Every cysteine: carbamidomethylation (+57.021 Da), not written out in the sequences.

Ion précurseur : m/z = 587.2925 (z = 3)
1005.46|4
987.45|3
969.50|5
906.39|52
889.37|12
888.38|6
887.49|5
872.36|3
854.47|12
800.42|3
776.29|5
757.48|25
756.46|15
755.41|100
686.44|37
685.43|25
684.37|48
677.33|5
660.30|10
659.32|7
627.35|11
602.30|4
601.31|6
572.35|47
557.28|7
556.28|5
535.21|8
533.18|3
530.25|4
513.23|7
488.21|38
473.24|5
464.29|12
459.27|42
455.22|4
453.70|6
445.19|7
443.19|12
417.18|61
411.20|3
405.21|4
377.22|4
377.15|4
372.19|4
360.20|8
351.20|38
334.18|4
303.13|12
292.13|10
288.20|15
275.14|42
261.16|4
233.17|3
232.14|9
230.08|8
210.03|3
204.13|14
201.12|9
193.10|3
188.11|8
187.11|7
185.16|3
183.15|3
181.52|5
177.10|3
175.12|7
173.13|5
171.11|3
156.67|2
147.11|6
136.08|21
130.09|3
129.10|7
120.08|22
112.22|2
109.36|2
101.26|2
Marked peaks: 120.08 = immonium F; 129.10 = y(1)-H2O; 130.09 = y(1)-NH3; 136.08 = immonium Y; 147.11 = y(1); 171.11 = VA internal; 173.13 = a(2); 187.11 = y(2)-NH3; 201.12 = b(2); 204.13 = y(2); 230.08 = ND internal; 233.17 = IF-CO internal; 261.16 = IF internal; 292.13 = AGY internal; 334.18 = y(3)-NH3; 351.20 = y(3); 372.19 = b(4); 377.15 = FND internal; 405.21 = AGYI internal; 455.22 = b(5)-H2O; 464.29 = y(4); 473.24 = b(5); 513.23 = b(6)-NH3; 530.25 = b(6); 627.35 = y(5); 659.32 = b(7)-H2O; 660.30 = b(7)-NH3; 677.33 = b(7); 684.37 = y(6); 755.41 = y(7); 854.47 = y(8); 888.38 = b(9)-H2O; 889.37 = b(9)-NH3; 906.39 = b(9); 969.50 = y(9); 987.45 = b(10)-H2O; 1005.46 = b(10)
ID: LSGNTGFNDVAGYIFGK
Certainty: secure, 99%
Mods: none
Molecular formula: C80H118N20O25
Error: -1.2 ppm
Intensity explained: 49%
Bond coverage: 14 of 16
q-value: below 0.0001
Protein: SOUL heme-binding family protein (KIW84_010657, A0A9D5BA31)
Species: Pisum sativum

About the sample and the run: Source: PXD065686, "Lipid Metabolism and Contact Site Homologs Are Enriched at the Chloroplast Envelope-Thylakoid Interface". organism=Lathyrus oleraceus. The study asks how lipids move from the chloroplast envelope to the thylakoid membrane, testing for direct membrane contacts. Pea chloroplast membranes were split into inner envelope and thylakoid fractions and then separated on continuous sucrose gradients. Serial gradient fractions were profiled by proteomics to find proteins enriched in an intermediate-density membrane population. The peptides come from proteins digested with trypsin. Source instrument: Orbitrap Eclipse.